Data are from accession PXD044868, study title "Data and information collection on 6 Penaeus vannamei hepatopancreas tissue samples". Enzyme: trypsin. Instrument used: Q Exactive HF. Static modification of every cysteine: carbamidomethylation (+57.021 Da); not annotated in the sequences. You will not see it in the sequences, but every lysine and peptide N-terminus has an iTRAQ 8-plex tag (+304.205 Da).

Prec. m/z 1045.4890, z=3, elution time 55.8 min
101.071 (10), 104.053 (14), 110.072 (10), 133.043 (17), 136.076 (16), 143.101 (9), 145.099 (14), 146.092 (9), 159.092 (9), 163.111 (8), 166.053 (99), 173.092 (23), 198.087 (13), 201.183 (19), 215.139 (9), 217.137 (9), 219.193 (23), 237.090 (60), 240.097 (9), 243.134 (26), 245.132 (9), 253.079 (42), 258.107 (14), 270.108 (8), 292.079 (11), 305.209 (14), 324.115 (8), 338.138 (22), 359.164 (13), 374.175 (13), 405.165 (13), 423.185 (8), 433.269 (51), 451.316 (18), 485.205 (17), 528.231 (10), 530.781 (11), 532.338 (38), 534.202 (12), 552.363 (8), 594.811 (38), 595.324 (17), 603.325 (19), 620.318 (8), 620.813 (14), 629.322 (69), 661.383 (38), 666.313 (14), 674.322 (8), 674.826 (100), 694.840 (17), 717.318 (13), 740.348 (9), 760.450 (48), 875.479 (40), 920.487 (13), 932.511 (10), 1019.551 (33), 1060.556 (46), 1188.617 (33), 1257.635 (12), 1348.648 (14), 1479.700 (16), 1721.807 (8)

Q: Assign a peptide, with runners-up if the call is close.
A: QVEVDGQQCMLEILDTAGTEQFTAM(ox)
Estimated probability: 0.99

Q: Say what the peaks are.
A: y1 (166.053) | y2 (237.090) | y3 (338.138) | y4 (485.205) | b1 (433.269) | b2 (532.338) | b3 (661.383) | b4 (760.450) | b5 (875.479) | b7 (1060.556) | b8 (1188.617) | b9 (1348.648) | b10 (1479.700) | b12 (1721.807) | y2-CH4SO (173.092) | LE-CO internal (215.139) | ML-CO internal (217.137) | EQ-H2O internal (240.097) | LE internal (243.134) | ML internal (245.132) | EQ internal (258.107) | CM internal (292.079) | MLE internal (374.175) | CML internal (405.165) | CMLE internal (534.202) | immonium Q (101.071) | immonium M (104.053) | immonium C(cam) (133.043)

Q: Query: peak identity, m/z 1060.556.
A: The peak at m/z 1060.556 belongs to b7, i.e. the first 7 residues (QVEVDGQ), charge 1+.